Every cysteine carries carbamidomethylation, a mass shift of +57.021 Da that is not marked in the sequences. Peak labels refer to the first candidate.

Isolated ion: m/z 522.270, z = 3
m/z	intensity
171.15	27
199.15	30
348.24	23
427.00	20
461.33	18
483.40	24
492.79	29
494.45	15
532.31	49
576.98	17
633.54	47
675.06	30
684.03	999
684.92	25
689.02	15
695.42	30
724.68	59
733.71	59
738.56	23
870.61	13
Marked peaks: a(2) = 171.15, b(2) = 199.15, y(6)^2 = 348.24, y(4) = 461.33, y(5) = 532.31, y(11)^2 = 633.54, y(12)^2 = 684.03, y(6) = 695.42, y(13)^2 = 733.71, b(8) = 870.61
Sequence: VVTIRDDAYAENAK
Assignment confidence: 0.99
PTMs: none; Chemical formula: C67H109N19O24; Explained intensity: 84%; Bond coverage: 6 of 13; Protein match: P146 adhesin like-protein, p97 paralog (p146, Q5ZZM3); Precursor neutral mass: 1563.788 Da; Order not shown by the fragments: I4-A8, E11-K14

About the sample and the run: Organisms in this study: Mesomycoplasma hyopneumoniae 232 and Mycoplasma feriruminatoris. The sample: strain: 232; material: cells; medium: Hayflick medium without glucose with 0.5% sodium pyruvate; time: 48 h growth. Peptides were produced with trypsin as the protease. MS instrument: LTQ Orbitrap Velos | fragmentation: CID. MS2 resolution: low (0.5 m/z tolerance).